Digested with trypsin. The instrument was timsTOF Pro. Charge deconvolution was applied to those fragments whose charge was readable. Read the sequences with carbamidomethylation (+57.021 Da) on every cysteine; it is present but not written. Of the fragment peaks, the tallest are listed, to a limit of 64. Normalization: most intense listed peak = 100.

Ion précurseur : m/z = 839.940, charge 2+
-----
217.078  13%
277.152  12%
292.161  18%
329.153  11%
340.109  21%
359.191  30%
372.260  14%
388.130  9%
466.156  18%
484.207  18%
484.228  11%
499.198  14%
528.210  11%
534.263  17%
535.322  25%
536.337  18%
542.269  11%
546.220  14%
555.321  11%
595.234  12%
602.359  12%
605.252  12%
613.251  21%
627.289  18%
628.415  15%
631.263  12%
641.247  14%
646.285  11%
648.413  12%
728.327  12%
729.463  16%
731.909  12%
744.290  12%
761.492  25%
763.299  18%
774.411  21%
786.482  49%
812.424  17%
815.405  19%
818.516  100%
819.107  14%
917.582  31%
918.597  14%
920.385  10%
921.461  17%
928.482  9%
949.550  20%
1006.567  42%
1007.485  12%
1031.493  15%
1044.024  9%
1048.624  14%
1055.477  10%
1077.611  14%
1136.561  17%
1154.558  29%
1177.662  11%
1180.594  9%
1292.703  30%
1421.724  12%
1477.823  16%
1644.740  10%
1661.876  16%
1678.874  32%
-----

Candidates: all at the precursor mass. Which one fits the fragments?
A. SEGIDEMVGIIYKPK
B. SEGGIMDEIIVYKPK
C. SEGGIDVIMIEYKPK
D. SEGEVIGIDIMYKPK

Candidate A.

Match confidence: near certain, 99%
Assigned peaks: b2+ at 217.078, y3+ at 372.260, b5-H2O+ at 484.207, y4+ at 535.322, b6-H2O+ at 613.251, b6+ at 631.263, y5+ at 648.413, y13++ at 731.909, b7-H2O+ at 744.290, y6+ at 761.492, y7+ at 818.516, y8+ at 917.582, y9+ at 1048.624, y10+ at 1177.662, y11+ at 1292.703, p+ at 1678.874